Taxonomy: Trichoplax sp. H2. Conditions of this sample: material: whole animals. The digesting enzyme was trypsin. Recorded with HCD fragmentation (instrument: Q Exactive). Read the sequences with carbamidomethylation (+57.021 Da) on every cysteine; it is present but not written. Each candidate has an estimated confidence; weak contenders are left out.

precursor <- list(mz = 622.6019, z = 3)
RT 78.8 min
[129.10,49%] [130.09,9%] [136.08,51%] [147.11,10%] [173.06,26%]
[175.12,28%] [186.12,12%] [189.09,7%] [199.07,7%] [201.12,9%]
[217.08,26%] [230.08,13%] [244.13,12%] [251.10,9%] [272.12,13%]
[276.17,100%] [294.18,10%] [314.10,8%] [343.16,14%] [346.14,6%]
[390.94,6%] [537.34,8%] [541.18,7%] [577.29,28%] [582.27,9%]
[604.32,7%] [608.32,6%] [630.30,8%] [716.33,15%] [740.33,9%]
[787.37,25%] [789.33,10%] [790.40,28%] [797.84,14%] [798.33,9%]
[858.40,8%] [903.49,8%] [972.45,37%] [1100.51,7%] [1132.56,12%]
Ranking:
1. DGVDTDYQNAASHTDTR (confidence 99%)
Theoretical neutral mass: 1864.7824 Da
Mass error: +0.8 ppm
Backbone bonds with an ion: 10 of 16
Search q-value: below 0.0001
Protein: RED-like N-terminal domain-containing protein (TRIADDRAFT_64358, B3SBB8)
Residues: 144-160
Order not shown by the fragments: D1-G2, T5-Y7, S12-D15
Identified fragments: Y immonium = 136.08; b2 = 173.06; y1 = 175.12; internal DT-CO = 189.09; internal DT-H2O = 199.07; internal DT = 217.08; a3 = 244.13; b3 = 272.12; y2 = 276.17; y6 = 716.33; y13^2+ = 740.33; y7 = 787.37; y14-NH3^2+ = 789.33; y14^2+ = 797.84; y8 = 858.40; y9 = 972.45; y10 = 1100.51